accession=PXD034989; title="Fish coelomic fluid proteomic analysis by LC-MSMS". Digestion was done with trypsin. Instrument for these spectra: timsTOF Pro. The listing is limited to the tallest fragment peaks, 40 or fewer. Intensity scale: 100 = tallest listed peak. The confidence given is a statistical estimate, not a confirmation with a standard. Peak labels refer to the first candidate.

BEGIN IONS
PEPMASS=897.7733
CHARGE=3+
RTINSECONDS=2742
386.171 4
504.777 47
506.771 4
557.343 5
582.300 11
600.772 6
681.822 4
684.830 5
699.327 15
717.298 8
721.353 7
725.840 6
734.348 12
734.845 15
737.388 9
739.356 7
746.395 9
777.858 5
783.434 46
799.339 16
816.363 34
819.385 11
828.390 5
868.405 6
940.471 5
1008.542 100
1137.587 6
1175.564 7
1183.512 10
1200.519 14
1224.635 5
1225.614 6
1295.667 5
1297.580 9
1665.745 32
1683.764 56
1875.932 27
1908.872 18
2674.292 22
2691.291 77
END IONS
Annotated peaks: [(557.343, "y5"), (783.434, "y7 +PE"), (1008.542, "y9 +PQ"), (504.777, "y9++"), (1137.587, "y10 +E"), (1224.635, "y11 +S"), (1295.667, "y12 +A"), (746.395, "y14++ +PV"), (1875.932, "y18"), (717.298, "b6"), (816.363, "b7 +V"), (1200.519, "b11"), (600.772, "b11++"), (1297.580, "b12 +P"), (734.348, "b14++ +VA"), (777.858, "b15++ +S"), (1683.764, "b16 +E"), (1908.872, "b18 +PQ"), (737.388, "y14-H2O++"), (799.339, "b7-NH3"), (1183.512, "b11-NH3"), (725.840, "b14-NH3++"), (1665.745, "b16-H2O"), (2691.291, "prec"), (734.845, "b14++ iso1")]
Ranking:
* QNKGEC[+57.0215]VPGTEPVASEPQPEITAPR, probable
Modifications: carbamidomethylation on C6
Mass error: +0.4 ppm
Share of listed intensity explained: 83%
Cleavages seen: 10 of 24
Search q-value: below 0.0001
Measured neutral mass: 2690.298 Da
Residues the ladder does not order: Q1-C6, P8-E11, P17-Q18, P19-E20, I21-R25